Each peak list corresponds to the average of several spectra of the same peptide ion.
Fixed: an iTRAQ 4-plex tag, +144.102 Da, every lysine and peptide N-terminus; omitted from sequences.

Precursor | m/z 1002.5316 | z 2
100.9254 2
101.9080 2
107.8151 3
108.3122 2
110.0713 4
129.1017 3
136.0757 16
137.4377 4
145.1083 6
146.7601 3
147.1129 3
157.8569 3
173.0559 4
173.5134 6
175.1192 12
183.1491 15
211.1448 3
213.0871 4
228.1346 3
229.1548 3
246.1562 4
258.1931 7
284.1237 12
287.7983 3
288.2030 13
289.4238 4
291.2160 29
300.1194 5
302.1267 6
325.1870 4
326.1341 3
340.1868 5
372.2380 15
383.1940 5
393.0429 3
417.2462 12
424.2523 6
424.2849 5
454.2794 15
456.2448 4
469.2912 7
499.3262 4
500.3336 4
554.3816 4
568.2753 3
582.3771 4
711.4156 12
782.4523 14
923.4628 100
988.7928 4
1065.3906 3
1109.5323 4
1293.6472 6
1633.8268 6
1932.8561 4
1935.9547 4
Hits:
* LNPIEALADPFFDELR | very strong, 99%
Mods: only the fixed ones
Molecular formula: C90[13C]3H142N21[15N]O27
Explained intensity: 58%
Backbone bonds with an ion: 11 of 15
Residues whose order the peaks leave open: A8-D9, P10-D13
Annotated peaks:
cleaved tag 145.1083
y1 175.1192
int. PI-CO 183.1491
int. PI 211.1448
int. DP 213.0871
b1 258.1931
int. ADP 284.1237
y2 288.2030
int. NPI 325.1870
int. PIE 340.1868
b2 372.2380
y3 417.2462
b3 469.2912
a4 554.3816
b4 582.3771
b5 711.4156
b6 782.4523
y7 923.4628
y9 1109.5323
y11 1293.6472

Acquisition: The specimen is from Plasmodium falciparum. Method used for fragmentation: HCD.